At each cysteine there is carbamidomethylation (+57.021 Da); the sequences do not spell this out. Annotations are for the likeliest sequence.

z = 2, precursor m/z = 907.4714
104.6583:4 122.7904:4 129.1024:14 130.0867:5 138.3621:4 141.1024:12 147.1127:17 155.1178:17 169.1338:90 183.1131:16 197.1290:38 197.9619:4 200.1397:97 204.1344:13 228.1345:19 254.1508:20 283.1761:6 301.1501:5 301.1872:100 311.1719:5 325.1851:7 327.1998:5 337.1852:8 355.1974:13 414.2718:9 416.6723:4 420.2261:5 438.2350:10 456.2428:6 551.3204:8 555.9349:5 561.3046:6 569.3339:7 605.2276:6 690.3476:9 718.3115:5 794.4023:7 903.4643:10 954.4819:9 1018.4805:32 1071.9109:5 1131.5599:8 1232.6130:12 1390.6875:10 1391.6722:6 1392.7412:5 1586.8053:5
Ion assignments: 147.1127 (y1) | 204.1344 (y2) | 301.1872 (y3) | 414.2718 (y4) | 561.3046 (y5) | 690.3476 (y6) | 903.4643 (y8) | 1018.4805 (y9) | 1131.5599 (y10) | 1232.6130 (y11) | 1390.6875 (y13) | 1586.8053 (y15) | 228.1345 (b2) | 325.1851 (b3) | 129.1024 (y1-H2O) | 130.0867 (y1-NH3) | 283.1761 (y3-H2O) | 954.4819 (y9-CH4SO) | 200.1397 (a2) | 169.1338 (int. PV-CO) | 197.1290 (int. PV) | 254.1508 (int. PVG) | 355.1974 (int. PVGT) | 456.2428 (int. PVGTT)
Leading candidate: NIPVGTTIN[+0.9840]NVEM[+15.9949]LPGK - 90%; alternatively NIPVGTTINN[+0.9840]VEM[+15.9949]LPGK - 5%
Modifications: deamidation on N9 and oxidation on M13
Theoretical neutral mass: 1812.9292 Da
Mass error: -0.5 ppm
Bond coverage: 13 of 16
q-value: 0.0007
Precursor neutral mass: 1812.928 Da

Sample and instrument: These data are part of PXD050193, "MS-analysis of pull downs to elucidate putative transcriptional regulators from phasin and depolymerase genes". The biological material was derived from Cupriavidus necator H16. Biotinylated promoter DNA on streptavidin magnetic beads pulled down proteins from French-press lysates. Eluates were separated by SDS-PAGE, then in-gel reduced, alkylated and trypsin-digested, and desalted on C18 StageTips. Analysis used a 50 cm C18 nanoLC column on a Q Exactive HF, DDA top10 HCD. Recorded for this sample: strain: Re2058/pCB113 (derived from H16); material: promoter pull-down eluate from crude protein extract; medium: mineral salts medium with canola oil and urea; treatment: promoter DNA pull-down. Digestion protease: trypsin. Acquired on Q Exactive HF. Note that fragments of known charge are reported as if singly charged.